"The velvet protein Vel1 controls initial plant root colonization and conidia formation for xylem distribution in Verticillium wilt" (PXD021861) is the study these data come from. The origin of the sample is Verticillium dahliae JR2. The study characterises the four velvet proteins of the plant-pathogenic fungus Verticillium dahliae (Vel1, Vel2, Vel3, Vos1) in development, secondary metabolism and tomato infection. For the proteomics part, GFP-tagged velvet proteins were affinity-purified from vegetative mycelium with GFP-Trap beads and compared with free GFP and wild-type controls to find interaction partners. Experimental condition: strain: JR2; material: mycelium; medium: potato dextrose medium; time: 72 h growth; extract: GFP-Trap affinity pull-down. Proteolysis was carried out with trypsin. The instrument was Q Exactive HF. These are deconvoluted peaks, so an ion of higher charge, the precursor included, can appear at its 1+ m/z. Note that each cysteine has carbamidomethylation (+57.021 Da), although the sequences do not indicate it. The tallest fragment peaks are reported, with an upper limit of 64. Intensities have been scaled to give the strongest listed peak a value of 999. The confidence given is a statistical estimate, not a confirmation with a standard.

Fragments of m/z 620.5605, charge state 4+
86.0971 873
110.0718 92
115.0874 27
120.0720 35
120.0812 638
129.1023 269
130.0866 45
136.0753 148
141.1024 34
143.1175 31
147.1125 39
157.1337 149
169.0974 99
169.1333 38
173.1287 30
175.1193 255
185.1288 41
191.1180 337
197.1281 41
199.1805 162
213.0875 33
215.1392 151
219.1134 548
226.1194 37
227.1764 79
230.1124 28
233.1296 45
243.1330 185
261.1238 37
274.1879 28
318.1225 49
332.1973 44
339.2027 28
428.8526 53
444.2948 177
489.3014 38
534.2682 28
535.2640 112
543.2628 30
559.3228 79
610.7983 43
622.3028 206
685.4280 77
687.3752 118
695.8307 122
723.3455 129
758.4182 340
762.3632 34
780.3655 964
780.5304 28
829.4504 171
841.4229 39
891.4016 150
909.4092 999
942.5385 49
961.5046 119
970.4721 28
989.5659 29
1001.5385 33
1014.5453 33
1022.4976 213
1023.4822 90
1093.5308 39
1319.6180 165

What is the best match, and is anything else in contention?
VKADRDESSPYAAM[+15.9949]LAAQDVAVR
Confidence: very strong
Other contenders: none found

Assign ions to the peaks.
m/z 175.1193: y1
m/z 274.1879: y2
m/z 444.2948: y4
m/z 559.3228: y5
m/z 687.3752: y6
m/z 758.4182: y7
m/z 829.4504: y8
m/z 942.5385: y9
m/z 543.2628: b10(2+)
m/z 1319.6180: b12
m/z 695.8307: b13(2+)
m/z 141.1024: b3-18(2+)
m/z 970.4721: b9-18
m/z 534.2682: b10-18(2+)
m/z 86.0971: imm L/I
m/z 136.0753: imm Y

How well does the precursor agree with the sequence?
Expected m/z 620.5616; deviation -1.8 ppm.

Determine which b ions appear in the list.
b10, b12 and b13.

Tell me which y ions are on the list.
y1, y2, y4, y5, y6, y7, y8 and y9.

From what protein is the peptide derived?
40S ribosomal protein S14 (BJF96_g1594, A0A2J8EM92), residues 62 to 84.